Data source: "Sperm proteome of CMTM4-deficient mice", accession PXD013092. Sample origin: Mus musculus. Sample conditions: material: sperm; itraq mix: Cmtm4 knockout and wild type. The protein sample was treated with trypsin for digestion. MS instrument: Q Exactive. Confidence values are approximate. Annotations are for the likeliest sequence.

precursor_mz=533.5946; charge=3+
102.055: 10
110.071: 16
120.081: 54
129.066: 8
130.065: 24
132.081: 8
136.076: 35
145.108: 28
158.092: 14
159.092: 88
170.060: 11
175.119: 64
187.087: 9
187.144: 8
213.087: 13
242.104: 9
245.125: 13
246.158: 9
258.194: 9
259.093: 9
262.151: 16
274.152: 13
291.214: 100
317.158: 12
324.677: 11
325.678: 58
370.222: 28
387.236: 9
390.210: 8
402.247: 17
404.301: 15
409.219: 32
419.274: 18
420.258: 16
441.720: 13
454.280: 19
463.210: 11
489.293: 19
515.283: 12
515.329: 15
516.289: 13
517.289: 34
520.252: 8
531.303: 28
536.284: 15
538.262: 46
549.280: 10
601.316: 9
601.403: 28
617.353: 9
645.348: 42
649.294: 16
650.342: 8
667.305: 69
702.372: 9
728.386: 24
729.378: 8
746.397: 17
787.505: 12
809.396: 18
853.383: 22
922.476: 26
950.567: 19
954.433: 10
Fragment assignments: 175.119: y1 +R, 262.151: y2 +S, 409.219: y3 +F, 538.262: y4 +E, 667.305: y5 +E, 853.383: y6 +W, 954.433: y7 +T, 370.222: b2 +[iTRAQ4plex]-PQ, 517.289: b3 +F, 645.348: b4 +Q, 746.397: b5 +T, 158.092: y1-NH3, 245.125: y2-NH3, 520.252: y4-H2O, 649.294: y5-H2O, 728.386: b5-H2O, 489.293: a3, 617.353: a4, 259.093: internal EE, 102.055: Imm-E, 120.081: Imm-F, 159.092: Imm-W, 145.108: intact tag
Rank 1: [iTRAQ4plex]-PQFQTWEEFSR
How sure: secure
Chemical formula: C71[13C]3H103N18[15N]O21
Calculated mass: 1597.7647 Da
Explained intensity: 49%
Backbone bonds with an ion: 9 of 10
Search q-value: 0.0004
From protein: Signal recognition particle 9 kDa protein (Srp9, P49962)
Position in protein: 2-12
Organism: Mus musculus
Measured neutral mass: 1597.762 Da